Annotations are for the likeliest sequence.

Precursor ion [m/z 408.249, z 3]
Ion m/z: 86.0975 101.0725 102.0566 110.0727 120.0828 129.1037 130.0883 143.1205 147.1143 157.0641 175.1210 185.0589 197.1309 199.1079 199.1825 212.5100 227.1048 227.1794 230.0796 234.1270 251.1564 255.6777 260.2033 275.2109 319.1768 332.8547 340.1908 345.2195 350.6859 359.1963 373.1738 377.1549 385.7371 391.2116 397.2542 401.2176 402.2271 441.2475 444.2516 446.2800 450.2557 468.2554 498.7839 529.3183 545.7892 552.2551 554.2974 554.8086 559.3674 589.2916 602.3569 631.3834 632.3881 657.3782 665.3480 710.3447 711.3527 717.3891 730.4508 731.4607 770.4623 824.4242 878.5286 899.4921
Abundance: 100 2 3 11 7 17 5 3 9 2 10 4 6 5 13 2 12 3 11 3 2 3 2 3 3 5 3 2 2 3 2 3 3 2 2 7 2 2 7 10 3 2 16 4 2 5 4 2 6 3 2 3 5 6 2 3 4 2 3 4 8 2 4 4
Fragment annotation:
175.1210  y1+
401.2176  y3+
529.3183  y4+
657.3782  y5+
770.4623  y6+
385.7371  y6++
899.4921  y7+
450.2557  y7++
498.7839  y8++
227.1794  b2+
441.2475  y7-H2O++
199.1825  a2+
227.1048  internal-PE
340.1908  internal-LPE
86.0975  Imm-L/I
101.0725  Imm-Q
102.0566  Imm-E
Interpretation: ILPEIQKPER (prob. 0.99)
Matched intensity: 50%; Backbone bonds with an ion: 7 of 9; Protein match: Protein transport protein Sec61 subunit alpha isoform 1 (SEC61A1, P61619); Protein positions: 15-24; Measured neutral mass: 1221.725 Da; Order not shown by the fragments: P8-E9

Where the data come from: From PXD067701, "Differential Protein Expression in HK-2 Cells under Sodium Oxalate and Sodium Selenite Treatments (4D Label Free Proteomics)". The analysed material came from Homo sapiens. Sample conditions: strain: HK-2; material: cells; treatment: sodium oxalate. Proteins were proteolysed with trypsin. Acquisition details: instrument Q Exactive, fragmentation HCD.